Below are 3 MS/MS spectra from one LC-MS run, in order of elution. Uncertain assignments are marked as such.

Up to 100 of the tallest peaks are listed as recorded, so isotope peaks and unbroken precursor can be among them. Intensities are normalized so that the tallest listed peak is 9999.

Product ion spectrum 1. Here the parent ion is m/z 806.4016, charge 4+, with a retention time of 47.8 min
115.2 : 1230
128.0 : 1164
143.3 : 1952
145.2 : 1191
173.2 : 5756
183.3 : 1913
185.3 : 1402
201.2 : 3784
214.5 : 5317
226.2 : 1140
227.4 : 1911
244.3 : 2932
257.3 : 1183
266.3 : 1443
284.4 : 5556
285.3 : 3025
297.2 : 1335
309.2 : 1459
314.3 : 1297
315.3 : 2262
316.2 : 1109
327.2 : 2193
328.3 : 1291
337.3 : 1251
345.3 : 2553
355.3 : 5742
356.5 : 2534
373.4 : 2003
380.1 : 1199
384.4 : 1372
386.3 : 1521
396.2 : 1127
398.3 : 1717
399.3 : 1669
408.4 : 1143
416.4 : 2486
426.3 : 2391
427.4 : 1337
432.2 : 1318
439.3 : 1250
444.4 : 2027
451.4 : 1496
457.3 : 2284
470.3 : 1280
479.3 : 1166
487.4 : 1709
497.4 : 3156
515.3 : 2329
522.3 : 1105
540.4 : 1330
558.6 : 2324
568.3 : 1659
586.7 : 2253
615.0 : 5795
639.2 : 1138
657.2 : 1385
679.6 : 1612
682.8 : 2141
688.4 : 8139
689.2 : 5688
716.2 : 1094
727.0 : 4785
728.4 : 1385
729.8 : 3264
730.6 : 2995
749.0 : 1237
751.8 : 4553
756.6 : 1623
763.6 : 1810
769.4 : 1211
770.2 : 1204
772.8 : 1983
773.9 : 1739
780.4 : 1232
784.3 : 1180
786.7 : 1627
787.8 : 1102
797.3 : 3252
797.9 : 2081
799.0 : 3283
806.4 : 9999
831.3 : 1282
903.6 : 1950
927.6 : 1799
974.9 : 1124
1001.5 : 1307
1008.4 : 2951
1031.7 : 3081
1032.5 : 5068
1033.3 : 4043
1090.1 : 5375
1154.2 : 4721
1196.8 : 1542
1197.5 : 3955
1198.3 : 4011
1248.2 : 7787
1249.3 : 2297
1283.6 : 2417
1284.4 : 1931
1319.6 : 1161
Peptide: VTTAAAAAATSQDPEQHLTELREPASGTNQ[Deamidated]R, 45% / VTTAAAAAATSQDPEQHLTELREPASGTN[Deamidated]QR, 40%
Organism: Mus musculus
Identified fragments (best match):
1248.2,y22 2+
173.2,a2
1090.1,y19 2+
1032.5,y18 2+
1154.2,y20 2+
1197.5,y21 2+
201.2,b2
799.0,y21 3+
1008.4,y29 3+
416.4,y8 2+
1283.6,y23 2+
426.3,b5-H2O
515.3,b6
444.4,b5
373.4,b4
568.3,b7-H2O
1196.8,b23 2+
657.2,b8
728.4,b9
831.3,y8
1319.6,y24 2+
639.2,b8-H2O

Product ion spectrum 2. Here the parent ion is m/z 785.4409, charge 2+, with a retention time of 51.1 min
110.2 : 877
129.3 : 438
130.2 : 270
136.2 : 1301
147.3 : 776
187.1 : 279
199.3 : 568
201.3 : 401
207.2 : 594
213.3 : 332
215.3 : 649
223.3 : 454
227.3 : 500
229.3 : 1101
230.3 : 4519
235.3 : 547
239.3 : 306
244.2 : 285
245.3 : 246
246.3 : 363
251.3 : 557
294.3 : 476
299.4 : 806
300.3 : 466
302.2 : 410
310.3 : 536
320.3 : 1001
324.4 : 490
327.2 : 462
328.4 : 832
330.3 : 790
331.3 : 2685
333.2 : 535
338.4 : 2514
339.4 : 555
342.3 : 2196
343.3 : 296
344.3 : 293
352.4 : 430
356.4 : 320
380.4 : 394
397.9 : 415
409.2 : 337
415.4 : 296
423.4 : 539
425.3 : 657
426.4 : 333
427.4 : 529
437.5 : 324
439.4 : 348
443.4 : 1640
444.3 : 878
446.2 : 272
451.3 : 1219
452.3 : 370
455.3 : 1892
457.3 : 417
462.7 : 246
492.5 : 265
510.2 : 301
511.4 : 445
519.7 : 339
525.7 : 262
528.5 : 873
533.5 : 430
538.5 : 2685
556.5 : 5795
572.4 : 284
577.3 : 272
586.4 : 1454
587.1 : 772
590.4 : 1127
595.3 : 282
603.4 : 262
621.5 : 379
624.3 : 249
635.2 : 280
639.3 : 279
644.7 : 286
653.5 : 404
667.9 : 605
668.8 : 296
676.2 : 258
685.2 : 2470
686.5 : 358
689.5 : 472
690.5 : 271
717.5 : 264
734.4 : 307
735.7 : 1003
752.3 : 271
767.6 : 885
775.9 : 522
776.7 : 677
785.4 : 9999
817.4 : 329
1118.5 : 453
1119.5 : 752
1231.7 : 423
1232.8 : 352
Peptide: VTHLSTLQ[Deamidated]VGSLSVK, 60% / VTHLSTLQVGSLSVK picked at isotope +1, 30%
Organism: Mus musculus
Identified fragments (best match):
538.5,b5
338.4,b3
451.3,b4
590.4,y6
229.3,y2-NH3
320.3,b3-H2O
110.2,imm H
147.3,y1
776.7,p-H2O 2+
423.4,a4
310.3,a3
333.2,y3
689.5,y7
533.5,y5
201.3,b2
621.5,b6-H2O
452.3,b4 M+1
246.3,y2
572.4,y6-H2O
446.2,y4
690.5,y7 M+1

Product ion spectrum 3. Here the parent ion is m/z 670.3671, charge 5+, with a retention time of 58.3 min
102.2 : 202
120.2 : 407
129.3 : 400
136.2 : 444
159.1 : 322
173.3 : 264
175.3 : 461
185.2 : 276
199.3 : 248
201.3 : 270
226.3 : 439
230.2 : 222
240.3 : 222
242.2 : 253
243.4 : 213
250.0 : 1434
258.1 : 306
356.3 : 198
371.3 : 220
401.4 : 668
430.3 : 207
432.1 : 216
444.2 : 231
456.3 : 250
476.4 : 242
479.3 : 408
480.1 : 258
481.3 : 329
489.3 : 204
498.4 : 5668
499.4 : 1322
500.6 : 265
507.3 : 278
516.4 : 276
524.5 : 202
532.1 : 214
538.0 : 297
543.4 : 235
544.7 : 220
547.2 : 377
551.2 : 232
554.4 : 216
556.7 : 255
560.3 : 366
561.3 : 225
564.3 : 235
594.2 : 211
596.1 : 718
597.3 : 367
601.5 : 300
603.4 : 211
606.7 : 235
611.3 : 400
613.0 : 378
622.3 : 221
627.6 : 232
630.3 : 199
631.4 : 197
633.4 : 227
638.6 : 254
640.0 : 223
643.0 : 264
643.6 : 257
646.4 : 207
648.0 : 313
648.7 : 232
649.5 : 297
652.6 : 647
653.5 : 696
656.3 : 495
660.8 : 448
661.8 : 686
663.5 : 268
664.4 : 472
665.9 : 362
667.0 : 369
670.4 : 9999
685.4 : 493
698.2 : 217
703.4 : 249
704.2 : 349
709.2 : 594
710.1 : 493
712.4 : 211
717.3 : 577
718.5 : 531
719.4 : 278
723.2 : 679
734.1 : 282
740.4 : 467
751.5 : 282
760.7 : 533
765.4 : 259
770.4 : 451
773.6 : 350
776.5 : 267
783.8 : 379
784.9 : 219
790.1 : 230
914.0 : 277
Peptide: LGFNKPIPKPPDLQPGASNHGISLQEIPPER picked at isotope +1, 90%
Chemical formula: C151H240N42O44
Organism: Mus musculus
Identified fragments:
498.4,y4
250.0,y4 2+
499.4,y4 M+1
401.4,y3
760.7,b22 3+
740.4,y6
175.3,y1
770.4,b7
120.2,imm F
611.3,y5
560.3,b5

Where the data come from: Sampled organism(s): Mus musculus. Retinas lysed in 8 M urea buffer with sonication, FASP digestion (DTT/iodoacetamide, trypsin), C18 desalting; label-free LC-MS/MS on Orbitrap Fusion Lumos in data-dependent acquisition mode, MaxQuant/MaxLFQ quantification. Experimental condition: material: retina; genotype: RhoP23H/WT heterozygous; health: retinitis pigmentosa model (autosomal dominant). Digestion of the proteins employed trypsin. Data were collected with HCD fragmentation on Orbitrap Fusion Lumos. Fragment tolerance: 0.5 m/z.